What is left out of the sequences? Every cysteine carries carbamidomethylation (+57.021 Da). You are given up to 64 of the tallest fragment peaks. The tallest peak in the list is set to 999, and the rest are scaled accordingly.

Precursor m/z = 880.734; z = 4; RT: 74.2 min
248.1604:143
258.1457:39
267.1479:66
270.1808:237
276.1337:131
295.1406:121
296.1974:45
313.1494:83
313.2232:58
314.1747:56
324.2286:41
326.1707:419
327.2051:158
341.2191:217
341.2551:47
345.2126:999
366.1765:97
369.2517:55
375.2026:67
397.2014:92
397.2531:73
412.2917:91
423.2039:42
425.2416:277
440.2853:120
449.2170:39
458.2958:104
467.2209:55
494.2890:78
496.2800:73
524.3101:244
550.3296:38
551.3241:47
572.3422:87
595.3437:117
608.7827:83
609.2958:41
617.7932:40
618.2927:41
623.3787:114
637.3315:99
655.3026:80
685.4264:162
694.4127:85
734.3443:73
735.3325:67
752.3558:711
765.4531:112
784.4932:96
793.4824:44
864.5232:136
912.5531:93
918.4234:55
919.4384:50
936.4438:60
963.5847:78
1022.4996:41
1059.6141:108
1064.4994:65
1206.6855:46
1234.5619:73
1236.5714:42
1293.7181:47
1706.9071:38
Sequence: VGLVAPIDVVVPPGNTGLDPSQTSFFQVLNIPTK
Conf.: 99%
Modified residues: none
Elemental formula: C162H259N39O48
Neutral mass: 3518.907 Da
Residues whose order the peaks leave open: V1-L3, P6-D8, V11-D19, P20-T23, T33-K34
Interpreted peaks:
* 248.1604 = y2
* 270.1808 = b3
* 295.1406 = int(PSQ-H2O)
* 296.1974 = int(VVP)
* 313.1494 = int(PSQ)
* 326.1707 = int(PID)
* 327.2051 = y3-H2O
* 341.2191 = int(QVL)
* 341.2551 = a4
* 345.2126 = y3
* 366.1765 = int(PPGN)
* 369.2517 = b4
* 375.2026 = int(FQV)
* 412.2917 = a5
* 423.2039 = int(FFQ)
* 425.2416 = int(PIDV)
* 440.2853 = b5
* 458.2958 = y4
* 467.2209 = int(PPGNT)
* 524.3101 = int(PIDVV)
* 572.3422 = y5
* 623.3787 = int(PIDVVV)
* 685.4264 = y6
* 765.4531 = b8
* 784.4932 = y7
* 864.5232 = b9
* 912.5531 = y8
* 963.5847 = b10
* 1059.6141 = y9
* 1206.6855 = y10
* 1293.7181 = y11
* 1706.9071 = y15

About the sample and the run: Peptides were produced with trypsin as the protease. The data were collected using HCD fragmentation.